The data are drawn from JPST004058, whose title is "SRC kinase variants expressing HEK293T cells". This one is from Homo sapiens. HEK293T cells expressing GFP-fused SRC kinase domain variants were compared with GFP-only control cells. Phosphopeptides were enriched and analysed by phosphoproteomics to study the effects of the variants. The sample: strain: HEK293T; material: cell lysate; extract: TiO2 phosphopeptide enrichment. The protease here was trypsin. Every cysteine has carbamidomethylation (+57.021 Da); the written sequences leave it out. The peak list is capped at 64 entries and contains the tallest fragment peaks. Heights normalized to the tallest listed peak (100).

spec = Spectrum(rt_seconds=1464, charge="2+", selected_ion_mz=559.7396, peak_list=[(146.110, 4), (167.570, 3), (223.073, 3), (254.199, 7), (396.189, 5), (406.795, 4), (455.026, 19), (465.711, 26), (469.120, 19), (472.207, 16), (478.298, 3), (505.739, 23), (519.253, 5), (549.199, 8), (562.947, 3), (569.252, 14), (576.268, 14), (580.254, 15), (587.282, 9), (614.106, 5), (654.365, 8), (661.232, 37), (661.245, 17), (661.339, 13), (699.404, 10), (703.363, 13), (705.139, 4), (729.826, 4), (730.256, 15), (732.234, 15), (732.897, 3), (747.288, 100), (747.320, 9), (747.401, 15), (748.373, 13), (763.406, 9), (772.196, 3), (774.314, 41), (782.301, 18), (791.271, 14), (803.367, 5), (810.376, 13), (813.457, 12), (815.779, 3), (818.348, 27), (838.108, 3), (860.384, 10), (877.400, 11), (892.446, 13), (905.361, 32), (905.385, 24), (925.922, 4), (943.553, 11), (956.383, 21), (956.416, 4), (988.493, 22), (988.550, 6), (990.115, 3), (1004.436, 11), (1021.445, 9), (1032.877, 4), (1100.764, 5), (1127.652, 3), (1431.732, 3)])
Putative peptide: NVMLENY[Phospho]R
Confidence in the match: 99%
Molecular formula: C44H72N13O17PS; Cleavages seen: 5 of 7; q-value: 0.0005; Measured neutral mass: 1117.465 Da
Peaks accounted for:
mz,ion
661.232,y4+
774.314,y5+
905.361,y6+
1004.436,y7+
587.282,b5+